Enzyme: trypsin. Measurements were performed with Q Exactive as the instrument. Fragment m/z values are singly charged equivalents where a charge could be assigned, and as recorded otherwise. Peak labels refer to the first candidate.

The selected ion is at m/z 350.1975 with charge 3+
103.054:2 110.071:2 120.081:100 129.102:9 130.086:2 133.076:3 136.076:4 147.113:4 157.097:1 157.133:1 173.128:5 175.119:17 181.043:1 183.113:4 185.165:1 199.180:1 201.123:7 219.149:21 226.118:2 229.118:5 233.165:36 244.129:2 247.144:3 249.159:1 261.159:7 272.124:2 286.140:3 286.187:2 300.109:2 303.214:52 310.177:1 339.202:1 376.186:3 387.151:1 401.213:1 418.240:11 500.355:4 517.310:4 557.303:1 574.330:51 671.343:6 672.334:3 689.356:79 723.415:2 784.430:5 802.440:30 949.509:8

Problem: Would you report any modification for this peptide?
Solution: No, none to report.

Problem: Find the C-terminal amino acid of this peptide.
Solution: Arginine (R).

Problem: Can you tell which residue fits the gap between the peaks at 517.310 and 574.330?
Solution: Between the peaks lies a gap of 57.020, matching glycine (G), for which the residue mass is 57.021.

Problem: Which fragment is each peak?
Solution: y1 +R (175.119), y2 +K (303.214), y3 +D (418.240), y4 +V (517.310), y5 +G (574.330), y6 +D (689.356), y7 +L (802.440), y8 +F (949.509), b2 +VF (247.144), y2-NH3 (286.187), y3-NH3 (401.213), y5-NH3 (557.303), y6-H2O (671.343), y6-NH3 (672.334), y7-H2O (784.430), a2 (219.149), internal GV-CO (129.102), internal GV (157.097), internal LD-CO (201.123), internal LD (229.118), internal FL-CO (233.165), internal DK (244.129), internal FL (261.159), internal DGV (272.124), internal LDG (286.140), internal FLD (376.186), internal DGVD (387.151), imm(F) (120.081)

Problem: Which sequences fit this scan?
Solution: VFLDGVDKR 99%

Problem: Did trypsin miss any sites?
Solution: 1 missed: after K8.

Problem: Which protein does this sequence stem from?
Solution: ADP/ATP translocase (slc25a5, Q8JHI0), residues 98 to 106.